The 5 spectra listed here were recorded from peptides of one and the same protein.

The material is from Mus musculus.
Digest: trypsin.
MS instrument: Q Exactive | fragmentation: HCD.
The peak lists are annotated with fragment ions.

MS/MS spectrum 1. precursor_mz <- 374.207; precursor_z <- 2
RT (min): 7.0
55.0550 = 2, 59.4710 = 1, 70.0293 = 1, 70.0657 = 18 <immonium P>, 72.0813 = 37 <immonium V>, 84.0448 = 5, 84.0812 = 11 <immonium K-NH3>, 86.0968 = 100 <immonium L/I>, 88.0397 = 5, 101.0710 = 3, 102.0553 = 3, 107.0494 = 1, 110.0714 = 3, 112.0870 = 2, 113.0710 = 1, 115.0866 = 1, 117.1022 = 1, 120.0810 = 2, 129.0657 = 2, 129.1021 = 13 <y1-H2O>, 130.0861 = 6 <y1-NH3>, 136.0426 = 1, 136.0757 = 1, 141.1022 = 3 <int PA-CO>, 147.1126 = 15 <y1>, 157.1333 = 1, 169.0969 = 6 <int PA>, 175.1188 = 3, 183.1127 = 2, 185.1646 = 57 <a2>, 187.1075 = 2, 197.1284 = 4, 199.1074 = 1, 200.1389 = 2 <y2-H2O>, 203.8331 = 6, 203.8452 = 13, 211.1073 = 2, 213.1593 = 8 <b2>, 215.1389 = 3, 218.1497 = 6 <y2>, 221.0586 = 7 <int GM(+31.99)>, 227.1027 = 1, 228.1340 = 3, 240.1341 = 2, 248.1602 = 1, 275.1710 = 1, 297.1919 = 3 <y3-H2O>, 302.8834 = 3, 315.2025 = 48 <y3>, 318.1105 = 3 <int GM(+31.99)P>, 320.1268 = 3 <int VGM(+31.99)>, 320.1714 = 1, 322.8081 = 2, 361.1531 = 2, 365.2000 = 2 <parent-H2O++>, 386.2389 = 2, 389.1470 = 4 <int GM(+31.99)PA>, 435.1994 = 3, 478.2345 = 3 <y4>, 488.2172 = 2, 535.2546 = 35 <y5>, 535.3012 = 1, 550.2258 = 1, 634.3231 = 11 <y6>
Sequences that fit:
1. LVGM(+31.99)PAK | 90%

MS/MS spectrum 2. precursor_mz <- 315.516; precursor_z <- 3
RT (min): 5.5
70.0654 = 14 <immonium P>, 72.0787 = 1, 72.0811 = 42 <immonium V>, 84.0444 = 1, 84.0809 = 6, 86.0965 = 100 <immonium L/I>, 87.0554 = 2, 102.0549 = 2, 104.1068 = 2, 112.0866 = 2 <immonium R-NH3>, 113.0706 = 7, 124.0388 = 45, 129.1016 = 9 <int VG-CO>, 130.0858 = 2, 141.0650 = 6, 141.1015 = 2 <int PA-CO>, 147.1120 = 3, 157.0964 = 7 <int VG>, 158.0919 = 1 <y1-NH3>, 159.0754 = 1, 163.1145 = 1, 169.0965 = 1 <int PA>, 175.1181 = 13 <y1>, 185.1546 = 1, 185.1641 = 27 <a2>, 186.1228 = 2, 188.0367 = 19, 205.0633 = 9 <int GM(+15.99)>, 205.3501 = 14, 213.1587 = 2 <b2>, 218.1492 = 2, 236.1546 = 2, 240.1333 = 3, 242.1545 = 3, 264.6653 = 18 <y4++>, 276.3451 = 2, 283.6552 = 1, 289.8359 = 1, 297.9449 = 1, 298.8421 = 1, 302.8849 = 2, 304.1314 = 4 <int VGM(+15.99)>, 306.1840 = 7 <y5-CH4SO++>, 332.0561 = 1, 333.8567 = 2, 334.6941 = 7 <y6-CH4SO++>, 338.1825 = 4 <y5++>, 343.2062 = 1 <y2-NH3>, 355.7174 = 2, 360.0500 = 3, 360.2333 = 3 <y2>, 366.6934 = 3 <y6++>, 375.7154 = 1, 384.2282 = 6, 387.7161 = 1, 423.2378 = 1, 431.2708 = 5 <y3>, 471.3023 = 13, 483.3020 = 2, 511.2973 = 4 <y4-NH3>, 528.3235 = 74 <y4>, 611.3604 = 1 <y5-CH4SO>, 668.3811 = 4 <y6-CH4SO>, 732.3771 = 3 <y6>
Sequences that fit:
1. LVGM(+15.99)PAK(+57.02)R | 90%

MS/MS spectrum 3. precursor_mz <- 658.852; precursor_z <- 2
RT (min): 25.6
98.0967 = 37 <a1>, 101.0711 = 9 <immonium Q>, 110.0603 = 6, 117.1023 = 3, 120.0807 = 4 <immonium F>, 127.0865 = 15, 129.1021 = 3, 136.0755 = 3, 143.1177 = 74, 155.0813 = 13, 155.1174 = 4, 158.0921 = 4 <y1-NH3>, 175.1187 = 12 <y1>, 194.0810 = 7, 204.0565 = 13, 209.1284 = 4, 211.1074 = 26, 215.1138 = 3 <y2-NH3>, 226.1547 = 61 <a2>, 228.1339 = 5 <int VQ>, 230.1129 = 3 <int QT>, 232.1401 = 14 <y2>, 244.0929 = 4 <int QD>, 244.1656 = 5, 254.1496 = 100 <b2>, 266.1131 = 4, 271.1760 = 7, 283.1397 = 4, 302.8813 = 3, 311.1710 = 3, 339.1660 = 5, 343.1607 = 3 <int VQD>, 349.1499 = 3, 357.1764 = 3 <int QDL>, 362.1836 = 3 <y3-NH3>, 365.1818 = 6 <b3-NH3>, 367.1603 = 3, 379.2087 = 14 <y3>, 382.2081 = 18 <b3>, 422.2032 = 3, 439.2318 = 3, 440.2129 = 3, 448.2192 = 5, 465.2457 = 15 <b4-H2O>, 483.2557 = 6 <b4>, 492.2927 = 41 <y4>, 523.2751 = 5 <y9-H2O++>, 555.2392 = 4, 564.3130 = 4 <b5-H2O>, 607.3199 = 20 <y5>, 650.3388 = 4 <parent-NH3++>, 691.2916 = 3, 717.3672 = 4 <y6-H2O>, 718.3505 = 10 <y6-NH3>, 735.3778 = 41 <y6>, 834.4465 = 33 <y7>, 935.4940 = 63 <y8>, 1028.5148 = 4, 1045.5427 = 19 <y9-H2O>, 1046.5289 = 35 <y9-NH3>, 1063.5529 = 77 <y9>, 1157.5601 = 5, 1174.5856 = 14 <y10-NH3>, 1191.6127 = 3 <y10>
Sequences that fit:
1. (+26.02)-VQQTVQDLFGR | 90%

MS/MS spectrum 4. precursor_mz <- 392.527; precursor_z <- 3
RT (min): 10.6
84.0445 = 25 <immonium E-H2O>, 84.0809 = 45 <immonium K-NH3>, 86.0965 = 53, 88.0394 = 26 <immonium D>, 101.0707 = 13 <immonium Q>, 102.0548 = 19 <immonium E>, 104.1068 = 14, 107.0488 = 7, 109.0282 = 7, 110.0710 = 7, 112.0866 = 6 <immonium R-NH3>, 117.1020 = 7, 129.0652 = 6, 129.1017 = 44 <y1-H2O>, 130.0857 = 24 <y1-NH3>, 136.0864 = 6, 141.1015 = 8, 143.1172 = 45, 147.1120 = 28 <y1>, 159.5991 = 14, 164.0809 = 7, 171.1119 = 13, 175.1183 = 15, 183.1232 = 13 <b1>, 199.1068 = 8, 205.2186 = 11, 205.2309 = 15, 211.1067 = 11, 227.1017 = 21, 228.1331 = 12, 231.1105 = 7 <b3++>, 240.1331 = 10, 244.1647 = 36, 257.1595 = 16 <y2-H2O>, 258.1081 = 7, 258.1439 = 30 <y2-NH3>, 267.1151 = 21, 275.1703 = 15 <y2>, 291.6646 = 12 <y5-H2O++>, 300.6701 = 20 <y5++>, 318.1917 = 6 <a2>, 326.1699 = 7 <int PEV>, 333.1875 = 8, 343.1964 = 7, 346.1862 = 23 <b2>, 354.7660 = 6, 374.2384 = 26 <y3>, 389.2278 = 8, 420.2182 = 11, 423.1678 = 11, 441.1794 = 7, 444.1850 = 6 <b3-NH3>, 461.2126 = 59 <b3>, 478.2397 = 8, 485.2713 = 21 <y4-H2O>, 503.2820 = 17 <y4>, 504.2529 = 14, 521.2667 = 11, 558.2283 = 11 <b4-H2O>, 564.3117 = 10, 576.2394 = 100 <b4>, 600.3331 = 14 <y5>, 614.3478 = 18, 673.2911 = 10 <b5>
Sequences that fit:
1. (+26.02)-RYDDPEVQK | 85%
2. another sequence or form | 15%

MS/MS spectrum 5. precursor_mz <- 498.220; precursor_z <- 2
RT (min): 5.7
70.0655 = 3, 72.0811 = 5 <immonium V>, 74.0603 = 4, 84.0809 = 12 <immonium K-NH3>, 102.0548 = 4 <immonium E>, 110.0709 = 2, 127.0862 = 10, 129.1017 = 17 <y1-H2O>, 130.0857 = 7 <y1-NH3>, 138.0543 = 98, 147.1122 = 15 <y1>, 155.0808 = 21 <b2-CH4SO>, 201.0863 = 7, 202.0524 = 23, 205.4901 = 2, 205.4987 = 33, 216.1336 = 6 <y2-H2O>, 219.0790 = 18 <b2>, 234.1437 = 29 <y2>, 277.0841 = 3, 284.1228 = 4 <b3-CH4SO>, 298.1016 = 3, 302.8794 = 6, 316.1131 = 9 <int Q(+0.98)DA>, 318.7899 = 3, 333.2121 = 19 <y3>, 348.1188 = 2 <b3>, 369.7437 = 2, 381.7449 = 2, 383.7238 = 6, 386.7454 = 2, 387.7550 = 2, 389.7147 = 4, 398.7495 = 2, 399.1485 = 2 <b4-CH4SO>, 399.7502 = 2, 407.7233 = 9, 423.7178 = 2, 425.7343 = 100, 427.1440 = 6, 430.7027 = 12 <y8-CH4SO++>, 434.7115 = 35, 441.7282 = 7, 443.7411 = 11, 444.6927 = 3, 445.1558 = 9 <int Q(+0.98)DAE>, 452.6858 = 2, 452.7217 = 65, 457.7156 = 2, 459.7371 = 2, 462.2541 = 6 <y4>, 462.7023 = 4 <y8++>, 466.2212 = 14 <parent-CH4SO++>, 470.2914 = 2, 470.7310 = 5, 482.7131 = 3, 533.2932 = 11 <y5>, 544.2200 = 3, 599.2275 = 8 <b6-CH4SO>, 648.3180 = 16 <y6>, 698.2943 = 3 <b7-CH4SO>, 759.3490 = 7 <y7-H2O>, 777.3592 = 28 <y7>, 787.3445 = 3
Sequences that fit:
1. AM(+15.99)Q(+0.98)DAEVSK | 99%

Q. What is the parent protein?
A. Stress-70 protein, mitochondrial (Hspa9, P38647).

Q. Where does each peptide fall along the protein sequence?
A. LVGMPAK (100-106), LVGMPAKR (100-107), RYDDPEVQK (127-135), AMQDAEVSK (369-377), VQQTVQDLFGR (395-405).

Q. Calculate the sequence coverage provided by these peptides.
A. They cover 37 of 679 residues (5%).